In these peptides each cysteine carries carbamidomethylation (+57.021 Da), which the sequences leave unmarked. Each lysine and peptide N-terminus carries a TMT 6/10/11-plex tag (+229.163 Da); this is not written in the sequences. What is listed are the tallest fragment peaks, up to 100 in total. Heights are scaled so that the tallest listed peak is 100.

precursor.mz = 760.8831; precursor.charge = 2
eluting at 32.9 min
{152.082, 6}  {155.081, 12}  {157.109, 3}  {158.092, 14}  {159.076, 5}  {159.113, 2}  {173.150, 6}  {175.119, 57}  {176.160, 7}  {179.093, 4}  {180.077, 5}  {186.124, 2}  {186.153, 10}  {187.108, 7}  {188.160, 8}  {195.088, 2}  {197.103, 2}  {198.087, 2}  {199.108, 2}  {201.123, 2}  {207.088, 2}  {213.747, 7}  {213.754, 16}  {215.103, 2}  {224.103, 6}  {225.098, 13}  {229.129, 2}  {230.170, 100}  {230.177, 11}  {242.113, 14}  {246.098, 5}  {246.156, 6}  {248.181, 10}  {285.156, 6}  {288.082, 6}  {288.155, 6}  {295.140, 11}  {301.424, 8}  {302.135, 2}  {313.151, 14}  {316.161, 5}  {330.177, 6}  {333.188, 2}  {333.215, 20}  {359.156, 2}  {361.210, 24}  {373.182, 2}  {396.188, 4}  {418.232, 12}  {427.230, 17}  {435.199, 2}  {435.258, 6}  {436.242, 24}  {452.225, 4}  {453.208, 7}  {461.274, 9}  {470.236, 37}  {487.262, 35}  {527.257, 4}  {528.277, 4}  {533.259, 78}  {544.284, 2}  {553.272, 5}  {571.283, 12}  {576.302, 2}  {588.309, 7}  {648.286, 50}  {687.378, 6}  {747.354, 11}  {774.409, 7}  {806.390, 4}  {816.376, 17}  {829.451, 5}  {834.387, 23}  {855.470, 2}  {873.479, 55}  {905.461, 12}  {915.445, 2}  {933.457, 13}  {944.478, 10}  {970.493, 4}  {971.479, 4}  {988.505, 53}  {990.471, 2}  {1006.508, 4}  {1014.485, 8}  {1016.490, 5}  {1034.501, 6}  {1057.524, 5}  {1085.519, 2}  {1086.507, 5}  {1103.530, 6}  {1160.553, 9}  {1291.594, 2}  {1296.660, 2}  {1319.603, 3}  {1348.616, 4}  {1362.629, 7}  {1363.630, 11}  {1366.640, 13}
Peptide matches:
1. MGN[+0.9840]DVSVTPGSAR (very high, 99%)
Modified residues: deamidation on N3 | Calculated monoisotopic mass: 1519.7503 Da | Share of listed intensity explained: 72% | Bonds covered: 11 of 12 | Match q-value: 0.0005 | Source protein: Inter-alpha-trypsin inhibitor heavy chain H5 (Itih5, Q8BJD1) | Location: 552-564 | Protein's organism: Mus musculus | Neutral mass: 1519.752 Da
Peaks accounted for:
| m/z | ion |
|---|---|
| 155.081 | internal PG |
| 157.109 | y1-H2O |
| 158.092 | y1-NH3 |
| 159.076 | internal SA |
| 159.113 | internal VS-CO |
| 175.119 | y1 |
| 187.108 | internal VS |
| 199.108 | internal TP |
| 201.123 | internal VT |
| 215.103 | internal DV |
| 224.103 | internal PGS-H2O |
| 229.129 | y2-NH3 |
| 230.170 | intact tag |
| 242.113 | internal PGS |
| 246.156 | y2 |
| 288.082 | internal GN[+0.9840]D |
| 288.155 | internal SVT |
| 302.135 | internal DVS |
| 313.151 | internal PGSA |
| 316.161 | y3-NH3 |
| 333.188 | y3 |
| 333.215 | a1 |
| 361.210 | b1 |
| 373.182 | y4-NH3 |
| 418.232 | b2 |
| 470.236 | y5-NH3 |
| 487.262 | y5 |
| 533.259 | b3 |
| 571.283 | y6-NH3 |
| 588.309 | y6 |
| 648.286 | b4 |
| 687.378 | y7 |
| 747.354 | b5 |
| 774.409 | y8 |
| 806.390 | a6 |
| 816.376 | b6-H2O |
| 834.387 | b6 |
| 855.470 | y9-H2O |
| 873.479 | y9 |
| 905.461 | a7 |
| 915.445 | b7-H2O |
| 933.457 | b7 |
| 970.493 | y10-H2O |
| 971.479 | y10-NH3 |
| 988.505 | y10 |
| 1006.508 | a8 |
| 1016.490 | b8-H2O |
| 1034.501 | b8 |
| 1085.519 | y11-H2O |
| 1086.507 | y11-NH3 |
| 1103.530 | y11 |
| 1160.553 | y12 |

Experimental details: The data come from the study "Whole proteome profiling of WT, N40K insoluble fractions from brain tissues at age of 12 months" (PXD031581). In terms of species, the sample is from Mus musculus. Experimental condition: run type: fraction series; material: hippocampus; time: 12 months of age; extract: RIPA-insoluble fraction (8 M urea, 2% SDS); tmt mix: wild type and N40K transgenic; fraction: 28. Proteins were cut into peptides with trypsin. The spectra come from Q Exactive HF, and fragmentation was by HCD.